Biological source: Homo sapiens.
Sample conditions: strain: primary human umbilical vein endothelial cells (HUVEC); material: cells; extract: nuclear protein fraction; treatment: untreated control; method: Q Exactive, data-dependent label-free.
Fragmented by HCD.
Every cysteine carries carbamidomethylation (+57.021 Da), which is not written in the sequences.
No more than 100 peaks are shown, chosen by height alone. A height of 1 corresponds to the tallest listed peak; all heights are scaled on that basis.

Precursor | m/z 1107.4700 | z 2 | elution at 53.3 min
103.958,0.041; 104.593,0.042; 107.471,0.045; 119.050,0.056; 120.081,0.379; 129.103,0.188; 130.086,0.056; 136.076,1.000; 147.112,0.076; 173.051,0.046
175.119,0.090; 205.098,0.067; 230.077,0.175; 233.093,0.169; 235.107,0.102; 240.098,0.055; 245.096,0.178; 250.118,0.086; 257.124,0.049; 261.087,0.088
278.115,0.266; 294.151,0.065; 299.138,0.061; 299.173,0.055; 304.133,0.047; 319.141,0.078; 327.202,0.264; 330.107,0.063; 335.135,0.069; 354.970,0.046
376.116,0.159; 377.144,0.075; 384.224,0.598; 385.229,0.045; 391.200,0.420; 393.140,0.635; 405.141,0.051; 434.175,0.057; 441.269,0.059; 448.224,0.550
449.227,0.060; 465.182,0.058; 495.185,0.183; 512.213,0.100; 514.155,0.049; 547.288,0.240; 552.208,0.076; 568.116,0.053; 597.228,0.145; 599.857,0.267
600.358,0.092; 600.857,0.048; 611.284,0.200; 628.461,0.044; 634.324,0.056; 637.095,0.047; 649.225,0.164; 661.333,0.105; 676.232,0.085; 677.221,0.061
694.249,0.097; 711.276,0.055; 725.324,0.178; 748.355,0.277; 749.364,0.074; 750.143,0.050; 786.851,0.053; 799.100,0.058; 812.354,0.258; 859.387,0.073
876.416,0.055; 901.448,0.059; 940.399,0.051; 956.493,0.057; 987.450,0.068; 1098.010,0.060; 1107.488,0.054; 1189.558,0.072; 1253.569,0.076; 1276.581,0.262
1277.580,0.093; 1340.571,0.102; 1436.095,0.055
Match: YNDFGNYSGQQQSNYGPM[+15.9949]K
How sure: very likely, 90%
Close rivals: nothing close
Molecular formula: C95H132N26O34S
Theoretical neutral mass: 2212.9120 Da
Error: +6.1 ppm
Backbone bonds with an ion: 14 of 18
Source protein: Heterogeneous nuclear ribonucleoprotein A3 (HNRNPA3, P51991)
Protein positions: 329-347
Marked peaks: 136.08 [imm. Y]; 393.14 [b3]; 384.22 [y4-CH4SO]; 448.22 [y4]; 391.20 [y3]; 120.08 [imm. F]; 278.12 [b2]; 327.20 [y3-CH4SO]; 1276.58 [y12-CH4SO]; 812.35 [y7]; 547.29 [y5-CH4SO]; 611.28 [y5]; 129.10 [y1-H2O]; 245.10 [internal PM[+15.9949]]; 725.32 [y6]; 230.08 [internal ND]; 376.12 [b3-NH3]; 597.23 [b5]; 661.33 [y6-CH4SO]; 1340.57 [y12]; 694.25 [b6-NH3]; 1277.58 [y12-CH4SO isotope]; 261.09 [b2-NH3]; 250.12 [a2]; 319.14 [internal FGN]; 147.11 [y1]; 1253.57 [y11]; 377.14 [internal NDF]; 1189.56 [y11-CH4SO]; 335.14 [internal GNY]; 205.10 [internal FG]; 294.15 [y2]; 449.23 [y4 isotope]; 465.18 [internal YGPM[+15.9949]]; 130.09 [y1-NH3]; 876.42 [y8-CH4SO]; 711.28 [b6]; 940.40 [y8]; 257.12 [internal QQ]; 385.23 [y4-CH4SO isotope]